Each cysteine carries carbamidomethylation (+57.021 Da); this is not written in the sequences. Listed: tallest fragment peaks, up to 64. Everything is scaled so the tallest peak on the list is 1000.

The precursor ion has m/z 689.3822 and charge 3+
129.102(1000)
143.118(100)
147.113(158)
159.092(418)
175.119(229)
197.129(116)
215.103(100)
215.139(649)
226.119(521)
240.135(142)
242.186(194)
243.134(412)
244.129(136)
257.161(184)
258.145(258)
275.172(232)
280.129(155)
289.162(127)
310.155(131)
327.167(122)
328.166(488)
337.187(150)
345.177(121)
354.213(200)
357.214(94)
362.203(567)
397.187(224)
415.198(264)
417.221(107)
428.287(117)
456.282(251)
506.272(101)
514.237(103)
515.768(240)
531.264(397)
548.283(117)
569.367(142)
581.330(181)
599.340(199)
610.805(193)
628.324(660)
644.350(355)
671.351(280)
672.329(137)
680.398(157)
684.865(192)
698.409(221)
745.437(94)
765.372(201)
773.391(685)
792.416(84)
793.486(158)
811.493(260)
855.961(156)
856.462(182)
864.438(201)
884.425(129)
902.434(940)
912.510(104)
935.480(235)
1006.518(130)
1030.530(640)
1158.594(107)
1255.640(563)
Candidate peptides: {"ELLKDVLPQKEEINQGGR": "99%"}
Theoretical neutral mass: 2065.1168 Da
Protein's organism: Homo sapiens
Ions assigned: 902.434 (y8), 773.391 (y7), 628.324 (y11 2+), 215.139 (a2), 1030.530 (y9), 1255.640 (y11), 226.119 (PQ internal), 243.134 (b2), 531.264 (y5), 644.350 (y6), 811.493 (b7), 258.145 (KE internal), 456.282 (LKDV internal), 515.768 (y9 2+), 175.119 (y1), 698.409 (b6), 354.213 (PQK internal), 599.340 (b5), 242.186 (LK internal), 684.865 (y12 2+), 257.161 (QK internal), 856.462 (y15 2+ 13C), 581.330 (b5-H2O), 793.486 (b7-H2O), 680.398 (b6-H2O), 855.961 (y15 2+), 240.135 (KE-H2O internal), 244.129 (KD internal), 884.425 (y8-H2O), 289.162 (y3), 417.221 (y4), 1158.594 (y10), 912.510 (y16 2+), 514.237 (y5-NH3), 215.103 (DV internal), 357.214 (LKD internal)

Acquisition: The sample was obtained from Homo sapiens. Recorded for this sample: clinical group: histologically normal; time: fetal; material: ovary; extract: basic reversed-phase peptide fractionation; method: basic reversed-phase fractionation, LTQ Orbitrap Elite; fraction: 12. The proteins had been digested by trypsin. Fragmentation used: HCD.